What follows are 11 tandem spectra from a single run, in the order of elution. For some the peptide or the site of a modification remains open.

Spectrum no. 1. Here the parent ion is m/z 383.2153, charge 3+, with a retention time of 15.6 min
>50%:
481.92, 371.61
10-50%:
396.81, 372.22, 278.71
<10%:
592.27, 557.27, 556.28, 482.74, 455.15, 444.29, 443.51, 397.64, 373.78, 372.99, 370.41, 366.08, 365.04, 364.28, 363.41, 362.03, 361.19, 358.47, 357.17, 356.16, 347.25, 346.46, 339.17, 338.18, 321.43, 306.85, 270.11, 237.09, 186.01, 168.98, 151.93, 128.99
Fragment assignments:
* 556.28 = y5
* 278.71 = y5 2+
* 347.25 = y6 2+
* 396.81 = y7 2+
* 481.92 = y8 2+
* 364.28 = y9 3+
* 186.01 = b2
* 356.16 = b3
* 592.27 = b5
* 168.98 = b2-NH3
* 357.17 = b3 isotope
* 557.27 = y5 isotope
Matches:
- GQK[+42.0106]VHPNGIR 90%
Formula: C49H82N18O14
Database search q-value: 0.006
Observed mass: 1146.624 Da
Order taken from the database: P6-R10

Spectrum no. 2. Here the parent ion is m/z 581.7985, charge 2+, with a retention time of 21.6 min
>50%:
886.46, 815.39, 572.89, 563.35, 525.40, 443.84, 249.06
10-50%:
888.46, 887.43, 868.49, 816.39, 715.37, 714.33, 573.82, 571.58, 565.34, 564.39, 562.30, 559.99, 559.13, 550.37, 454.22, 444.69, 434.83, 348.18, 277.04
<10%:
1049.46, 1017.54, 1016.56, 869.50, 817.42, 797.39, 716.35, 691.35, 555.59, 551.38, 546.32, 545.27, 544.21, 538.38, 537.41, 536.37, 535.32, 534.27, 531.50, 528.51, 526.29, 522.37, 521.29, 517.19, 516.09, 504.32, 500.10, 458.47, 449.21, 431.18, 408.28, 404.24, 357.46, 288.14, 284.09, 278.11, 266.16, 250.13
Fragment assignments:
* 284.09 = y2
* 454.22 = y3
* 714.33 = y5
* 815.39 = y6
* 408.28 = y6 2+
* 886.46 = y7
* 443.84 = y7 2+
* 1049.46 = y8
* 525.40 = y8 2+
* 277.04 = b2
* 348.18 = b3
* 449.21 = b4
* 1016.56 = b8
* 266.16 = y2-H2O
* 797.39 = y6-H2O
* 868.49 = y7-H2O
* 434.83 = y7-H2O 2+
* 431.18 = b4-H2O
* 562.30 = b5-H2O
* 691.35 = b6-H2O
* 249.06 = a2
* 572.89 = precursor-H2O 2+
* 715.37 = y5 isotope
* 816.39 = y6 isotope
* 869.50 = y7-H2O isotope
* 887.43 = y7 isotope
Matches:
- LYATMEK[+42.0106]HK 99%
Formula: C52H83N13O15S
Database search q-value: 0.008
Observed mass: 1161.582 Da
Order taken from the database: M5-E6

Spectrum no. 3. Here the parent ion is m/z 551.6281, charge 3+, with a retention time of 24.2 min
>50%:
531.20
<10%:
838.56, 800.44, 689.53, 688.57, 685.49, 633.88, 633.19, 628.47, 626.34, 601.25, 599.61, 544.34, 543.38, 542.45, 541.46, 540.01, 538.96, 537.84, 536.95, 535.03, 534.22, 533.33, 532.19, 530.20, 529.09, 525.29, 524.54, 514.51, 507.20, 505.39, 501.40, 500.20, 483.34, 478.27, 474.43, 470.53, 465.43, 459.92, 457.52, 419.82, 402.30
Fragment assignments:
* 531.20 = y4
* 626.34 = b5
* 419.82 = b7 2+
* 532.19 = y4 isotope
Matches:
- DAFYEVLKRENIR 65%
Observed mass: 1651.862 Da

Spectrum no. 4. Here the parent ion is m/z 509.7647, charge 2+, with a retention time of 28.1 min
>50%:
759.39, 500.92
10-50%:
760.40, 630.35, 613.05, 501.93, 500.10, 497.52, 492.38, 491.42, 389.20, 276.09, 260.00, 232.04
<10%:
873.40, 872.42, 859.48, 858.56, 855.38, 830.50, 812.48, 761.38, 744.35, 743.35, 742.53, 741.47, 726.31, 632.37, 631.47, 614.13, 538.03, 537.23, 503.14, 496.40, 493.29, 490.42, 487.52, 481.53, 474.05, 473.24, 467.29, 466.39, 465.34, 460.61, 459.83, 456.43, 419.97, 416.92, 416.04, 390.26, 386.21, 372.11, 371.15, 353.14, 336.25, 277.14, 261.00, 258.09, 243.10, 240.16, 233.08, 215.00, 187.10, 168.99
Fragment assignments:
* 276.09 = y2
* 630.35 = y5
* 759.39 = y6
* 858.56 = y7
* 260.00 = b2
* 743.35 = b6
* 872.42 = b7
* 258.09 = y2-H2O
* 741.47 = y6-H2O
* 500.10 = b4-NH3
* 726.31 = b6-NH3
* 855.38 = b7-NH3
* 232.04 = a2
* 389.20 = y3 or b3
* 500.92 = precursor-H2O 2+
* 631.47 = y5 isotope
* 742.53 = y6-H2O isotope
* 744.35 = b6 isotope
* 760.40 = y6 isotope
* 859.48 = y7 isotope
* 873.40 = b7 isotope
Matches:
- C[+57.0215]VEQIIEK 99%
Formula: C43H75N11O15S
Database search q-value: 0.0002
Observed mass: 1017.515 Da
Order taken from the database: Q4-I6

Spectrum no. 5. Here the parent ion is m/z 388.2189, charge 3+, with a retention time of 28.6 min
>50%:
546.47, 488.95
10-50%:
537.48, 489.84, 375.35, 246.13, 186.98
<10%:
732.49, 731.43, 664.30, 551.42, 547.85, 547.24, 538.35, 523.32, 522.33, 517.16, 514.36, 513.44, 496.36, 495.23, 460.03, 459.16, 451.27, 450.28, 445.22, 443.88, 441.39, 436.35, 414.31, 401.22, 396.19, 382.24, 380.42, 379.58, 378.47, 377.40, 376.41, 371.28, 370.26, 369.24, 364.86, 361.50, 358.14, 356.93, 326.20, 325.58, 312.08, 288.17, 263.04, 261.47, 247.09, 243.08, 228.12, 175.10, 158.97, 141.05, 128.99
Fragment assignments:
* 246.13 = y2
* 522.33 = y4
* 488.95 = y8 2+
* 546.47 = y9 2+
* 186.98 = b2
* 459.16 = b8 2+
* 228.12 = y2-H2O
* 537.48 = y9-H2O 2+
* 396.19 = b4-H2O
* 495.23 = b5-H2O
* 158.97 = a2
* 375.35 = y3 or y6 2+
* 496.36 = b5-H2O isotope
Matches:
- ADGK[+42.0106]VKFEVK 99%
Formula: C53H87N13O16
Observed mass: 1161.635 Da
Order taken from the database: G3-K6, F7-E8, V9-K10

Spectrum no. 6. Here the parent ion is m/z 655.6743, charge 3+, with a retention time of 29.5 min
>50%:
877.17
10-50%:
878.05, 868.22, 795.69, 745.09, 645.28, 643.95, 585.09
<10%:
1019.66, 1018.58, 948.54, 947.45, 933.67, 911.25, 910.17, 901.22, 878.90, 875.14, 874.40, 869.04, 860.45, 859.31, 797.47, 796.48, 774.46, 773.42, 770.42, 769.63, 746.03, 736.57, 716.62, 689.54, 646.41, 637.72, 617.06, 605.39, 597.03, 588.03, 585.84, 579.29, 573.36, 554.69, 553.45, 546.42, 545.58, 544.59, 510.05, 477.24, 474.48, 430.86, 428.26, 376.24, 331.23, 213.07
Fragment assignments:
* 428.26 = y4
* 645.28 = y6
* 860.45 = y8
* 947.45 = y9
* 474.48 = y9 2+
* 745.09 = y14 2+
* 795.69 = y15 2+
* 877.17 = y16 2+
* 585.09 = y16 3+
* 213.07 = b2
* 376.24 = b3
* 477.24 = b4
* 1018.58 = b9
* 553.45 = b10 2+
* 689.54 = b13 2+
* 874.40 = b16 2+
* 910.17 = b17 2+
* 643.95 = y12-NH3 2+
* 868.22 = y16-H2O 2+ or y16-NH3 2+
* 646.41 = y6 isotope
* 948.54 = y9 isotope
* 1019.66 = b9 isotope
Matches:
- VIYTGKEGK[+42.0106]SSQGC[+57.0215]PIAK 60%
- VIYTGK[+42.0106]EGKSSQGC[+57.0215]PIAK 35%
Localization is not certain.
Observed mass: 1964.001 Da

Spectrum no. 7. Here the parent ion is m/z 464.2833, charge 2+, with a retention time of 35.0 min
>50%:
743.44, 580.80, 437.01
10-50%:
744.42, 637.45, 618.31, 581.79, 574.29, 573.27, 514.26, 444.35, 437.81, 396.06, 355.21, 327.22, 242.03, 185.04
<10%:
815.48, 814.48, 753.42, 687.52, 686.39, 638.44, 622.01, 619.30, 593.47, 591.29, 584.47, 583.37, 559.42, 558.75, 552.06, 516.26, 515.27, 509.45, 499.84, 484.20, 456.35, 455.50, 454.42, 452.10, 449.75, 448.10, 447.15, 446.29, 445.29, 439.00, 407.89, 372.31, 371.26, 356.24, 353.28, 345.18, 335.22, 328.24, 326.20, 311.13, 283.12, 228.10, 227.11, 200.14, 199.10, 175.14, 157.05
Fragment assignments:
* 175.14 = y1
* 345.18 = y2
* 444.35 = y3
* 573.27 = y4
* 686.39 = y5
* 743.44 = y6
* 372.31 = y6 2+
* 814.48 = y7
* 185.04 = b2
* 242.03 = b3
* 355.21 = b4
* 484.20 = b5
* 583.37 = b6
* 753.42 = b7
* 327.22 = y2-H2O or a4
* 455.50 = precursor-H2O 2+
* 356.24 = b4 isotope
* 445.29 = y3 isotope
* 574.29 = y4 isotope
* 687.52 = y5 isotope
* 744.42 = y6 isotope
* 815.48 = y7 isotope
Matches:
- IAGLEVK[+42.0106]R 99%
Formula: C41H74N12O12
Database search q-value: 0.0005
Observed mass: 926.552 Da
Order taken from the database: none

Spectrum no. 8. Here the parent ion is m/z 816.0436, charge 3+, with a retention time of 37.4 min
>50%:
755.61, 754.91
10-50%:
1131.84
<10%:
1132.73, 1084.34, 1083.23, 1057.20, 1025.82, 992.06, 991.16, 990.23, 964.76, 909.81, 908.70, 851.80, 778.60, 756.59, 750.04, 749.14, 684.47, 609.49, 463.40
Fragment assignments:
* 851.80 = y13 2+
* 908.70 = y14 2+
* 990.23 = y15 2+
* 1025.82 = y16 2+
* 1131.84 = y18 2+
* 754.91 = y18 3+
* 778.60 = y19 3+
Matches:
- LAPDAYNNQIEYEHRAPEC[+57.0215]R 90%
Formula: C104H156N32O35S
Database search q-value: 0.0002
Observed mass: 2445.109 Da
Order taken from the database: P3-D4, N8-R20

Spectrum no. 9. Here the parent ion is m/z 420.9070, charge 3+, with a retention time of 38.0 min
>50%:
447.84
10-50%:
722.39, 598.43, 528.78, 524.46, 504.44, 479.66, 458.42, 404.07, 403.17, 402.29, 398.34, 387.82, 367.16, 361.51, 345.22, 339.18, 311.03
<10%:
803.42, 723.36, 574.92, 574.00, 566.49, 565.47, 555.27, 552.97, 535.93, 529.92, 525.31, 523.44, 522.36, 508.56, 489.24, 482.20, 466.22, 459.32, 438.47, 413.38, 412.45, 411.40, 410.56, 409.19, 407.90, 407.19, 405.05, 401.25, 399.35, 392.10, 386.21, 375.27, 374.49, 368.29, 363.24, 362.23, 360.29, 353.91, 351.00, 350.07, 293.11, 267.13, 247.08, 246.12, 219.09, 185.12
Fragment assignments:
* 803.42 = y7
* 402.29 = y7 2+
* 508.56 = y9 2+
* 574.00 = y10 2+
* 246.12 = b2
* 458.42 = b4
* 345.22 = y3 or b3
* 459.32 = b4 isotope
Matches:
- NMVLQTTKGLR 85%
Formula: C53H97N17O16S
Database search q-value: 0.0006
Observed mass: 1259.699 Da
Order taken from the database: V3-L4, Q5-R11

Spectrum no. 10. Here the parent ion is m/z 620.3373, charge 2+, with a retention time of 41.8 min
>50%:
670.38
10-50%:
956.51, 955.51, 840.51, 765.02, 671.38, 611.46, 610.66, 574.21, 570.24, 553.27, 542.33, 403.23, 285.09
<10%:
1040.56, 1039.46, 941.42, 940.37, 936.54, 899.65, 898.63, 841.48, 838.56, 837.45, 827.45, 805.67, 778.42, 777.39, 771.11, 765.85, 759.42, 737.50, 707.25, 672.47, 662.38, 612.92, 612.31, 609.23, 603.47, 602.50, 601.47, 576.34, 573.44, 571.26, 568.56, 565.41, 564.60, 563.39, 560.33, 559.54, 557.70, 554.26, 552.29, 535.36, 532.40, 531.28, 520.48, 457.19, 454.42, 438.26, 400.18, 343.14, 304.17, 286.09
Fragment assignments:
* 304.17 = y2
* 403.23 = y3
* 670.38 = y6
* 840.51 = y8
* 955.51 = y9
* 285.09 = b2
* 400.18 = b3
* 457.19 = b4
* 570.24 = b5
* 837.45 = b8
* 936.54 = b9
* 552.29 = b5-H2O
* 553.27 = b5-NH3
* 542.33 = a5
* 554.26 = b5-NH3 isotope
* 571.26 = b5 isotope
* 671.38 = y6 isotope
* 838.56 = b8 isotope
* 841.48 = y8 isotope
* 956.51 = y9 isotope
Matches:
- NK[+42.0106]DGIPAVVER 95%
- [+42.0106]-NKDGIPAVVER 5%
Localization is not certain.
Formula: C53H90N16O18
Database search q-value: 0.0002
Observed mass: 1238.660 Da
Order taken from the database: N1-K2, P6-V8, E10-R11

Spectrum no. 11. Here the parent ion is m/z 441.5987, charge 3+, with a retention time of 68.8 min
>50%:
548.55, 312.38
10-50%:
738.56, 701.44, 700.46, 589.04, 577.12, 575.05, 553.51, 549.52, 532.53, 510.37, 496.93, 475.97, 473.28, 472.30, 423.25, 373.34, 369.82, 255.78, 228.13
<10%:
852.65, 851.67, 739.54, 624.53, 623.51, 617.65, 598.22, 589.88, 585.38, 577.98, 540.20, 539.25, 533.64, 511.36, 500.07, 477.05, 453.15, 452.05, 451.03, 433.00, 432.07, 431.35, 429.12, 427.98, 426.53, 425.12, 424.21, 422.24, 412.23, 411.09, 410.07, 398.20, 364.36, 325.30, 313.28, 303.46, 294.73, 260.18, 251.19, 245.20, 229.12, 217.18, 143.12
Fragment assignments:
* 260.18 = y2
* 373.34 = y3
* 510.37 = y4
* 255.78 = y4 2+
* 623.51 = y5
* 312.38 = y5 2+
* 738.56 = y6
* 369.82 = y6 2+
* 851.67 = y7
* 426.53 = y7 2+
* 500.07 = y8 2+
* 548.55 = y9 2+
* 577.12 = y10 2+
* 228.13 = b2
* 325.30 = b3
* 472.30 = b4
* 585.38 = b5
* 700.46 = b6
* 475.97 = b8 2+
* 532.53 = b9 2+
* 589.04 = b10 2+
* 143.12 = a1
* 511.36 = y4 isotope
* 624.53 = y5 isotope
* 701.44 = b6 isotope
* 739.54 = y6 isotope
* 852.65 = y7 isotope
Matches:
- K[+42.0106]GPFIDLHLLK 95%
Formula: C64H103N15O15
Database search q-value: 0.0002
Observed mass: 1321.774 Da
Order taken from the database: none

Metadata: Proteins were cut into peptides with trypsin. Setup: LTQ Orbitrap Elite, CID. Fragment masses are of low resolution, good to about 0.5 m/z.